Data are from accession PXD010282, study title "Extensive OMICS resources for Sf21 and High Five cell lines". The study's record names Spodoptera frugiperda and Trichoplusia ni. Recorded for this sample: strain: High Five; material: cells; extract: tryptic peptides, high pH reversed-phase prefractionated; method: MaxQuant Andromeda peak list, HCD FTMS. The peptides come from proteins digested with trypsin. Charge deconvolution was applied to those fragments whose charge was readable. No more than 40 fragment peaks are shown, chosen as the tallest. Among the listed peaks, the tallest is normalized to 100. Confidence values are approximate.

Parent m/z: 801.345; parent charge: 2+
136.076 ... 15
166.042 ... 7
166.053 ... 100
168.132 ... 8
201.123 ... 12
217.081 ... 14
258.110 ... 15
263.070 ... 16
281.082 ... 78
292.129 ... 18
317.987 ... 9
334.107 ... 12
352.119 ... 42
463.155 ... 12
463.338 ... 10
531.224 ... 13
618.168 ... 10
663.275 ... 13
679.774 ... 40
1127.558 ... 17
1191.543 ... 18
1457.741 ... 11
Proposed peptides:
- EGAYQMAVASLEADM[Oxidation] [0.90]
Mods: oxidation on M15
Monoisotopic mass: 1600.6749 Da
Matched intensity: 74%
Organism: Trichoplusia ni
Observed mass: 1600.675 Da
Order taken from the database: E1-A3, Y4-E12
Ion assignments: imm Y 136.08; y1 166.05; int. SL 201.12; y2-CH4SO 217.08; b3 258.11; y2-H2O 263.07; y2 281.08; int. YQ 292.13; y3-H2O 334.11; y3 352.12; y4-H2O 463.16; b5-H2O 531.22; y6-H2O 663.28